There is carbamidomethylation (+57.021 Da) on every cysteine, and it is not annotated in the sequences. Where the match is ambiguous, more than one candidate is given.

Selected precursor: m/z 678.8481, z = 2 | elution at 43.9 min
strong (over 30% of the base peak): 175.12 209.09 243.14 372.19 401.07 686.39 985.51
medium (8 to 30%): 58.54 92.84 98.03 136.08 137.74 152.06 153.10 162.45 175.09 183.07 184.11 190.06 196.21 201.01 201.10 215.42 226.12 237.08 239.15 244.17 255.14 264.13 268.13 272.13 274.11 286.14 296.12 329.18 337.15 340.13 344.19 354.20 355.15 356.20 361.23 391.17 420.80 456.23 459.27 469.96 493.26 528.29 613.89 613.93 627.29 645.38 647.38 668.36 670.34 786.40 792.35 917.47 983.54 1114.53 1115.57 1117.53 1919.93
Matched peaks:
| m/z | ion |
|---|---|
| 175.12 | y1 +R |
| 985.51 | y9 |
| 493.26 | y9^2 |
| 243.14 | b2 +NK |
| 372.19 | b3 +E |
| 668.36 | y6-H2O |
| 226.12 | b2-NH3 |
| 344.19 | a3 |
| 670.34 | p-NH3^2 |
Best hit: NKEPMAPLDSVR (highly likely)
Molecular formula: C57H97N17O19S
Monoisotopic mass: 1355.6867 Da
Cleavages seen: 3 of 11
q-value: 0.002
Protein match: Pre-mRNA-splicing factor SPF27 (CHLRE_17g697350v5, A0A2K3CNP4)
Precursor neutral mass: 1355.682 Da

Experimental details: Sample species: Chlamydomonas reinhardtii. Conditions of this sample: strain: CC-503 cw92 mt+; material: cells; extract: nuclear proteins; medium: TAP medium; time: 24 h. Cleavage enzyme: trypsin. The mass spectrometer used for acquisition was maXis.